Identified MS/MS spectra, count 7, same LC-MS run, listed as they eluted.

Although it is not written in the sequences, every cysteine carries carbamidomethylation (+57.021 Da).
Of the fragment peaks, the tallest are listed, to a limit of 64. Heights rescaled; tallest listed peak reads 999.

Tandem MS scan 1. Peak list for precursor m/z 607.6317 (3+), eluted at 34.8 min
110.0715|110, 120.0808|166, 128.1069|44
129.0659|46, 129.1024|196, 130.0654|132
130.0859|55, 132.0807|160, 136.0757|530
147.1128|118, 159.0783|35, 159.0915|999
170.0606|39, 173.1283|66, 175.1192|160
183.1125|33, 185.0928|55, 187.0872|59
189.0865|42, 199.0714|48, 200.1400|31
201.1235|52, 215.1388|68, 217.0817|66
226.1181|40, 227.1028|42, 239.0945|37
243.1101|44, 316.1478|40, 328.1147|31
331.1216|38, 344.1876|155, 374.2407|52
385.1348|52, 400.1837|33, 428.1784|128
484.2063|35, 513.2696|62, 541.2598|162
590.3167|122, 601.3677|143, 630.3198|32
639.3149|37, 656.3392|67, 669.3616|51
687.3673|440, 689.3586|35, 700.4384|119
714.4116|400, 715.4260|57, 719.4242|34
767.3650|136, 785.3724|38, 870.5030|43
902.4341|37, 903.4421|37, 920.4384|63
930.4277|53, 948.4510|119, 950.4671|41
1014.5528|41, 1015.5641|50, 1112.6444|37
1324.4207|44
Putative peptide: ELEREQYWPSENLK (prob. 90%)
Formula: C81H121N21O27; Bonds covered: 6 of 13; Species: Arabidopsis thaliana; Residues whose order the peaks leave open: E1-Q6, S10-E11, N12-L13
Fragment assignments: y1 +K (147.1128); y3 +NL (374.2407); y5 +SE (590.3167); y6 +P (687.3673); y6 2+ (344.1876); b6 (785.3724); b7 +Y (948.4510); y1-H2O (129.1024); y1-NH3 (130.0859); y6-H2O (669.3616); b5-H2O (639.3149); b6-H2O (767.3650); b7-H2O (930.4277); a2 (215.1388); int PS (185.0928); int SE-CO (189.0865); int SE-H2O (199.0714); int SE (217.0817); int PSEN (428.1784); int PSENL (541.2598); Y immonium (136.0757); W immonium (159.0915)
Probable co-eluting peptide: VTDAQVEIAIR, 2+, precursor 607.84. Ions: y1 (175.1192); b2 (201.1235); b3 (316.1478); y5 (601.3677); y6 (700.4384); y9 (1014.5528)

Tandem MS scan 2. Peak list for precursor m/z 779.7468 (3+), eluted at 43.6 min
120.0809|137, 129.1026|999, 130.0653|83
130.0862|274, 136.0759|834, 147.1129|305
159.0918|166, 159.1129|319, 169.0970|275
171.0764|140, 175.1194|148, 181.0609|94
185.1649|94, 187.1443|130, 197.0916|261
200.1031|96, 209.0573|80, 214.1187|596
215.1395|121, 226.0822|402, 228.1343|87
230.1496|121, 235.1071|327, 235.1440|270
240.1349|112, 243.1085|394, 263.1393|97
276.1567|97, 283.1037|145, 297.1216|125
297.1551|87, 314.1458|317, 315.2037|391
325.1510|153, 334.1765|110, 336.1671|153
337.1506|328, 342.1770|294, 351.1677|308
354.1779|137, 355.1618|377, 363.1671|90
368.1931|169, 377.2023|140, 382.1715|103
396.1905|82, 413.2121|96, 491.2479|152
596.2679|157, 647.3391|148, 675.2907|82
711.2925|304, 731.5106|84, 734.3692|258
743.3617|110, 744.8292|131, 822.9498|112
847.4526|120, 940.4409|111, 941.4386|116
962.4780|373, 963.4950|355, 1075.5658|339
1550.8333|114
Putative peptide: VNQAYVIGTSTKIDISGVNTEK (prob. 99%)
Formula: C101H169N27O36; Bonds covered: 12 of 21; Species: Arabidopsis thaliana; Residues whose order the peaks leave open: V1-N2, Y5-K12, G17-V18
Fragment assignments: y1 +K (147.1129); y2 +E (276.1567); y3 +T (377.2023); y4 +N (491.2479); y6 +GV (647.3391); y7 +S (734.3692); y8 +I (847.4526); y9 +D (962.4780); y10 +I (1075.5658); b2 +VN (214.1187); b3 +Q (342.1770); b4 +A (413.2121); y1-H2O (129.1026); y1-NH3 (130.0862); y16-H2O 2+ (822.9498); b2-NH3 (197.0916); b3-NH3 (325.1510); b4-NH3 (396.1905); int NQA (314.1458); int AYV (334.1765); int QAY (363.1671); Y immonium (136.0759)

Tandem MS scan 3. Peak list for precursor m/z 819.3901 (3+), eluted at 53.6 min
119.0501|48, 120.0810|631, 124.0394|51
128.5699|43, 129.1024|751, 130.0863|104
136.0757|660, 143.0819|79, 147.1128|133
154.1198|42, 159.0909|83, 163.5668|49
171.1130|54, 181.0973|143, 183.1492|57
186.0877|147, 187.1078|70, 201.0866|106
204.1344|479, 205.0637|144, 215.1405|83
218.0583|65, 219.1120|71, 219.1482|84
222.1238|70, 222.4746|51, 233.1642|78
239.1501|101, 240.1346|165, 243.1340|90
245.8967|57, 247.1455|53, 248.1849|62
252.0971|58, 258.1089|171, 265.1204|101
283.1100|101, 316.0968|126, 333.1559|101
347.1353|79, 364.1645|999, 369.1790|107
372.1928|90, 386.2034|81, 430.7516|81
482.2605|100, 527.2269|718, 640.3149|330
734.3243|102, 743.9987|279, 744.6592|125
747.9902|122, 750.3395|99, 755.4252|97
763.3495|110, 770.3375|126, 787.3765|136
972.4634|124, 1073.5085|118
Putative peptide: QKELFVAAEGM[+15.9949]YTGQFLYCGK (prob. 90%)
Formula: C111H166N26O33S2; Bonds covered: 9 of 20; Residues whose order the peaks leave open: Q1-E3, L4-Y12, G14-Q15
Fragment assignments: y1 +K (147.1128); y2 +G (204.1344); y3 +C (364.1645); y4 +Y (527.2269); y5 +L (640.3149); y6 +F (787.3765); y8 +GQ (972.4634); y9 +T (1073.5085); b3 +QKE (386.2034); y1-H2O (129.1024); y1-NH3 (130.0863); y2-NH3 (187.1078); y3-NH3 (347.1353); b2-H2O (239.1501); b2-NH3 (240.1346); b2-H2O 2+ (120.0810); b3-NH3 (369.1790); b4-NH3 (482.2605); int AA (143.0819); int VA (171.1130); int GQ (186.0877); int AE (201.0866); int GM[+15.9949] (205.0637); int EL-CO (215.1405); int CG (218.0583); int FV-CO (219.1482); int EL (243.1340); int FV (247.1455); int AEG (258.1089); int YT (265.1204); int GQF (333.1559); Y immonium (136.0757)

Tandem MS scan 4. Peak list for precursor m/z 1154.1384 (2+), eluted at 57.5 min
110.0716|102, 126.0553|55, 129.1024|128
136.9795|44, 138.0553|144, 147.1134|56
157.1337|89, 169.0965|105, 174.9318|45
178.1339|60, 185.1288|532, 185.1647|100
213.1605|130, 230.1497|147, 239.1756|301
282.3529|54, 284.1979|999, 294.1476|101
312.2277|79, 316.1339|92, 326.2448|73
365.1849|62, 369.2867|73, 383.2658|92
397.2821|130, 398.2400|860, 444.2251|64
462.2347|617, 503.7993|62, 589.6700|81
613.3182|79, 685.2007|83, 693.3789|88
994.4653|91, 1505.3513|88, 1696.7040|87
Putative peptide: IAVLVGTITDDLRVHEIPAM[+15.9949]K (prob. 90%)
Formula: C102H175N27O31S; Bonds covered: 7 of 20; Residues whose order the peaks leave open: I1-A2, V5-I17
Fragment assignments: y1 +K (147.1134); y2 +M[+15.9949] (294.1476); y3 +A (365.1849); y4 +P (462.2347); b2 +IA (185.1288); b3 +V (284.1979); b4 +L (397.2821); y1-H2O (129.1024); y2-CH4SO (230.1497); y4-CH4SO (398.2400); y4-H2O (444.2251); a2 (157.1337); a4 (369.2867); int PA (169.0965); int VL-CO (185.1647); int VL (213.1605); int VLV (312.2277); int PAM[+15.9949] (316.1339); int AVLV (383.2658); H immonium (110.0716)

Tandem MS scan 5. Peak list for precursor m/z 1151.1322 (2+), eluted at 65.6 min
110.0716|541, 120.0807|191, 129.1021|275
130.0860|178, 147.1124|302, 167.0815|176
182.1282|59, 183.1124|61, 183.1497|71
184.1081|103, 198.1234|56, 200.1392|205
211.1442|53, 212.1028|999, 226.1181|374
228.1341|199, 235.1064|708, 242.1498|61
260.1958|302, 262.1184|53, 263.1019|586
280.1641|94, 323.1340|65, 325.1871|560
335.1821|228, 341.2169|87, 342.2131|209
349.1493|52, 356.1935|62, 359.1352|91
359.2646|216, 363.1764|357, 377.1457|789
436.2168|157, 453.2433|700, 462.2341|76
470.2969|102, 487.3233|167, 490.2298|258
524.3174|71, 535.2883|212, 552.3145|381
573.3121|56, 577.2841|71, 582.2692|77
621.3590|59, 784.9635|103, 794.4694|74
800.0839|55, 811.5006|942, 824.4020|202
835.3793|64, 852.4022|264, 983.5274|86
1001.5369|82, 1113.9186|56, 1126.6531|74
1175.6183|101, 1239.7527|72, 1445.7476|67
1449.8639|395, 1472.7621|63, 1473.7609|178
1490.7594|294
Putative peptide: DFNLPQHPLIESVPNLQVIK (prob. 99%)
Formula: C106H169N27O30; Bonds covered: 10 of 19; Species: Arabidopsis thaliana; Residues whose order the peaks leave open: D1-F2, P5-H7, P8-I10, E11-V13, P14-L16
Fragment assignments: y1 +K (147.1124); y2 +I (260.1958); y3 +V (359.2646); y4 +Q (487.3233); y7 +PNL (811.5006); y10 +ESV (1126.6531); y13 +PLI (1449.8639); b2 +DF (263.1019); b3 +N (377.1457); b4 +L (490.2298); b7 +PQH (852.4022); b10 +PLI (1175.6183); b13 +ESV (1490.7594); y1-H2O (129.1021); y1-NH3 (130.0860); y4-NH3 (470.2969); y7-NH3 (794.4694); y14-H2O 2+ (784.9635); b3-H2O (359.1352); b7-NH3 (835.3793); b13-H2O (1472.7621); a2 (235.1064); a3 (349.1493); a4 (462.2341); a7 (824.4020); int LP-CO (183.1497); int PN-CO (184.1081); int PQ-CO (198.1234); int NL-CO (200.1392); int LP (211.1442); int PN (212.1028); int PQ (226.1181); int NL (228.1341); int LQ (242.1498); int FN (262.1184); int NLP (325.1871); int LQV (341.2169); int NLQ (356.1935); int PQH (363.1764); int NLPQ (453.2433); int PNLQV (552.3145); int PQHPL (573.3121); H immonium (110.0716); F immonium (120.0807)

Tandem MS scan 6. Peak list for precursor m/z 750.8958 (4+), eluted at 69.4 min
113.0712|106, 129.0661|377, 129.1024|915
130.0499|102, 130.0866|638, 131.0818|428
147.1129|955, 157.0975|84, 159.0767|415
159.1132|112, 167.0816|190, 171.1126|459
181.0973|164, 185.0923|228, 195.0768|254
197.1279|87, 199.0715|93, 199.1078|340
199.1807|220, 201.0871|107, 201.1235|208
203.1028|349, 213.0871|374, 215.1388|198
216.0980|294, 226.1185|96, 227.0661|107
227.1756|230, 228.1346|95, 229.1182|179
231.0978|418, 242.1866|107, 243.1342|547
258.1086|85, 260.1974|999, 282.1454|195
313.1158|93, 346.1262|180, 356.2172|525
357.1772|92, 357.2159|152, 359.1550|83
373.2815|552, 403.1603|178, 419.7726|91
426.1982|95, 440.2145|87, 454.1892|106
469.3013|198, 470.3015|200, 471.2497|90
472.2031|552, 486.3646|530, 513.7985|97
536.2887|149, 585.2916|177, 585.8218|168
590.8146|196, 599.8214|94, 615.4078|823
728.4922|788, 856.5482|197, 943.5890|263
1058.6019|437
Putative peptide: ASPTTGDIKDILGSVGAETEDSQIELLLK (prob. 90%)
Formula: C129H218N32O49; Bonds covered: 11 of 28; Residues whose order the peaks leave open: A1-S2, P3-T4, T5-E20
Fragment assignments: y1 +K (147.1129); y2 +L (260.1974); y3 +L (373.2815); y4 +L (486.3646); y5 +E (615.4078); y6 +I (728.4922); y7 +Q (856.5482); y8 +S (943.5890); y9 +D (1058.6019); b2 +AS (159.0767); b4 +PT (357.1772); y1-H2O (129.1024); y1-NH3 (130.0866); y2-H2O (242.1866); y7-H2O 2+ (419.7726); y10-NH3 2+ (585.8218); b5-H2O (440.2145); a2 (131.0818); a3 (228.1346); int GA (129.0661); int VG (157.0975); int SP-H2O (167.0816); int LG (171.1126); int PT-H2O (181.0973); int SP (185.0923); int PT (199.1078); int IL-CO (199.1807); int AE (201.0871); int DI-CO (201.1235); int TT (203.1028); int ET-H2O (213.0871); int IE-CO (215.1388); int SQ (216.0980); int IL (227.1756); int DI (229.1182); int ET (231.0978); int IE (243.1342); int GAE (258.1086); int TED (346.1262); int IEL (356.2172); int DIK (357.2159); int GAET (359.1550); int IELL (469.3013); int IKDI (470.3015); int PTTGD (472.2031); int PTTGDI (585.2916)

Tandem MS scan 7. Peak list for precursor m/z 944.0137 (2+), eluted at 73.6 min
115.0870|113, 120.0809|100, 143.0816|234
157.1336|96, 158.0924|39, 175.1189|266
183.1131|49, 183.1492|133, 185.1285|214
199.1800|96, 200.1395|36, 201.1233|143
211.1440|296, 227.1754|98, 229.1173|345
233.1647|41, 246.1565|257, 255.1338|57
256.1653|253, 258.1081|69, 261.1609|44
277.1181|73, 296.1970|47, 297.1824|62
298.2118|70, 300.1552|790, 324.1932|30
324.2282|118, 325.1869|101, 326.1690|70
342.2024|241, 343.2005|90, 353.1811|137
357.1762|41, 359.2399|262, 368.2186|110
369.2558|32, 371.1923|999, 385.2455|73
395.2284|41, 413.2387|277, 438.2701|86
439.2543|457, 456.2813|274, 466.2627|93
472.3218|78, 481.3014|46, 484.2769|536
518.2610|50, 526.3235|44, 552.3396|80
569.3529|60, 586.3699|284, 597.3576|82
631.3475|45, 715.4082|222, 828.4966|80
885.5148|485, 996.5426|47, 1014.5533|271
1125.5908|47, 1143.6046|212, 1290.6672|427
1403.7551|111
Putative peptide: AALDLIFEEGLENIIAR (prob. 99%)
Formula: C85H139N21O27; Bonds covered: 15 of 16; Residues whose order the peaks leave open: none
Fragment assignments: y1 +R (175.1189); y2 +A (246.1565); y3 +I (359.2399); y4 +I (472.3218); y5 +N (586.3699); y6 +E (715.4082); y7 +L (828.4966); y8 +G (885.5148); y9 +E (1014.5533); y10 +E (1143.6046); y11 +F (1290.6672); y12 +I (1403.7551); b2 +AA (143.0816); b3 +L (256.1653); b4 +D (371.1923); b5 +L (484.2769); b6 +I (597.3576); y1-NH3 (158.0924); y9-H2O (996.5426); y10-H2O (1125.5908); b4-H2O (353.1811); b5-H2O (466.2627); a2 (115.0870); a5 (456.2813); int AL-CO (157.1336); int AL (185.1285); int LI-CO (199.1800); int LD-CO (201.1233); int LI (227.1754); int LD (229.1173); int IF-CO (233.1647); int IF (261.1609); int FE (277.1181); int IIA (298.2118); int ALD (300.1552); int LDL (342.2024); int LEN (357.1762); int ALDL (413.2387); F immonium (120.0809)

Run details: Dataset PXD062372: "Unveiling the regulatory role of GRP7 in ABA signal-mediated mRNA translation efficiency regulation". The sample material stems from Arabidopsis thaliana. Anti-FLAG immunoprecipitation from three-day-old seedlings; elution in SDS buffer, Coomassie gel, in-gel DTT reduction, iodoacetamide alkylation, trypsin digestion, acetonitrile peptide extraction; nanoLC-MS/MS on Q Exactive. Digested with trypsin. Precursor fragmentation: HCD.